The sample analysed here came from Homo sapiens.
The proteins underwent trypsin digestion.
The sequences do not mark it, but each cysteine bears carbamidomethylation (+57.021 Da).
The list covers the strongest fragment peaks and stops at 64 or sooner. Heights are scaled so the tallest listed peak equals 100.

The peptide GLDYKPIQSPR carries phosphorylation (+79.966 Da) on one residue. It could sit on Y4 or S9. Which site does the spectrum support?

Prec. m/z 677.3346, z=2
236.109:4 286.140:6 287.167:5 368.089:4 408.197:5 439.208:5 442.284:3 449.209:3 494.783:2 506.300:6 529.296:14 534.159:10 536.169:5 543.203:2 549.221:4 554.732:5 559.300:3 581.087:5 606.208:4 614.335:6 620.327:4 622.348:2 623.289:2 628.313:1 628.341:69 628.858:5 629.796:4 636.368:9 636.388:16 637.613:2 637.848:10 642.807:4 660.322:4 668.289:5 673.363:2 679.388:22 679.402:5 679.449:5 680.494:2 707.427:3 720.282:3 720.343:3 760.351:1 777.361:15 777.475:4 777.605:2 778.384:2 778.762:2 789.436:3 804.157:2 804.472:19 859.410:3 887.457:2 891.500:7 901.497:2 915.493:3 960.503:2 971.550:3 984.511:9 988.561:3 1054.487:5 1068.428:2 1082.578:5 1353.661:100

The site is S9: GLDYKPIQS[+79.9663]PR. Fits S9, not Y4: b4 at 449.209, y6 at 777.361 and b8 at 915.493.

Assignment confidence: 99%
Labelled peaks: 1353.66 -> p, 628.34 -> p-H3PO4^2+, 679.39 -> y6-H3PO4, 777.36 -> y6, 984.51 -> b9-H3PO4, 286.14 -> b3, 549.22 -> y4-H2O, 449.21 -> b4, 915.49 -> b8, 887.46 -> y7-H2O, 760.35 -> y6-NH3